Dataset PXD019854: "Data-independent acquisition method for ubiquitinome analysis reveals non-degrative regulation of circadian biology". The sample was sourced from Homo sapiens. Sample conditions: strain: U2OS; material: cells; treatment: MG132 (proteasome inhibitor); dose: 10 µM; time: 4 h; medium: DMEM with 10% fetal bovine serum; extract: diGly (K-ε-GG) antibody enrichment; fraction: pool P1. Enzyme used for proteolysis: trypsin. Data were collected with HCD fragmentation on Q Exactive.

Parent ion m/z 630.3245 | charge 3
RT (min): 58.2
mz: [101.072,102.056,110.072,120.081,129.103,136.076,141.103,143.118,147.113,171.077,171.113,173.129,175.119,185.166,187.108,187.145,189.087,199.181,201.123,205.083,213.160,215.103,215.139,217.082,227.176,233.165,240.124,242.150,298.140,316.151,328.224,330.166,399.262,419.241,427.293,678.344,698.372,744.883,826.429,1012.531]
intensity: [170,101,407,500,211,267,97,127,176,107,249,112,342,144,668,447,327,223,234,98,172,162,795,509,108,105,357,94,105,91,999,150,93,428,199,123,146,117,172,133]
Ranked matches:
* SELATFDLSVQGSHK[GG]R [fairly high]
Mods: a diglycine remnant of ubiquitin on K15; Elemental formula: C80H129N25O28; Theoretical neutral mass: 1887.9439 Da; Matched intensity: 32%; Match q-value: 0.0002; Organism: Homo sapiens
Fragment matches:
m/z 101.072: immonium Q
m/z 102.056: immonium E
m/z 110.072: immonium H
m/z 120.081: immonium F
m/z 175.119: y1
m/z 189.087: a2
m/z 217.082: b2
m/z 298.140: internal DLS-H2O
m/z 316.151: internal DLS
m/z 330.166: b3
m/z 698.372: y5
m/z 744.883: y12^2
m/z 826.429: y6
m/z 1012.531: y8